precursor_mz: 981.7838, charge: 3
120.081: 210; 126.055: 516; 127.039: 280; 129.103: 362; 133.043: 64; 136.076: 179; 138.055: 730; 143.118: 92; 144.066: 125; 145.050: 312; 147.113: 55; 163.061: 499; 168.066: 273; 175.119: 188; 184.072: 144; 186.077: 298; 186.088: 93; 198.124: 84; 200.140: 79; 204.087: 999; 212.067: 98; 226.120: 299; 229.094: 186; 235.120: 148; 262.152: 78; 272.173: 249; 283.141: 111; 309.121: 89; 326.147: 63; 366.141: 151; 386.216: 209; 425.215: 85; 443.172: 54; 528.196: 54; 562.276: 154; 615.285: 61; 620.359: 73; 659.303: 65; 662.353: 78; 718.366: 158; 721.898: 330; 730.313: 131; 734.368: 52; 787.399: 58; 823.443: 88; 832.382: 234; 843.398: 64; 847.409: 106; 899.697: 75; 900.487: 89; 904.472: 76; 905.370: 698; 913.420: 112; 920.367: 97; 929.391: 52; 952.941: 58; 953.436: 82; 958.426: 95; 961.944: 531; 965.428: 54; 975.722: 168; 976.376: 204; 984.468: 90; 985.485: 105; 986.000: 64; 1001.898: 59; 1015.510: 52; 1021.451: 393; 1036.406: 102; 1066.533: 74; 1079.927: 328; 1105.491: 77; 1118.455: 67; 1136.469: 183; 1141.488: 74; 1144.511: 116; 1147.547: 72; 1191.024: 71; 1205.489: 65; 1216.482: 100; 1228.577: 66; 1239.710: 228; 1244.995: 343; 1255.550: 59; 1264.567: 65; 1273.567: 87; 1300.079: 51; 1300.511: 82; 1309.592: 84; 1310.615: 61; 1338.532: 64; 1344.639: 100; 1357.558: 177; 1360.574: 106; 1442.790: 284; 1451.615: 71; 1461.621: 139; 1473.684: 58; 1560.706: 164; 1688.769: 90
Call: KTDAFVEDDPHQSEAEEDLKEEEPR [secure]
Chemical formula: C123H187N33O51
Monoisotopic mass: 2942.3054 Da
Error: +8.2 ppm
Share of listed intensity explained: 18%
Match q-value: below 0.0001
Source protein: Calnexin (A0A8R1WHT7)
Organism: Bombyx mori
Order taken from the database: K1-D3, E7-D9, A15-E17
Peak identities:
120.081  immonium F
175.119  y(1)
272.173  y(2)
659.303  y(5)
662.353  b(6)
787.399  y(6)
900.487  y(7)
913.420  y(15)++
952.941  y(16)-H2O++
953.436  y(16)-NH3++
961.944  y(16)++
1015.510  y(8)
1021.451  b(9)
1141.488  y(19)++
1191.024  y(20)++
1255.550  b(11)
1264.567  y(21)++
1300.079  y(22)++
1344.639  y(11)
1473.684  y(12)
1560.706  y(13)
1688.769  y(14)

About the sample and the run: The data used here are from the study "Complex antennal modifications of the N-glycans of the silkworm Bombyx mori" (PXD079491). Source organism: Bombyx mori. Sample conditions: extract: HILIC glycopeptide enrichment, trypsin in-solution digest. Digestion protease: trypsin. Precursors were fragmented using HCD; instrument: Q Exactive HF.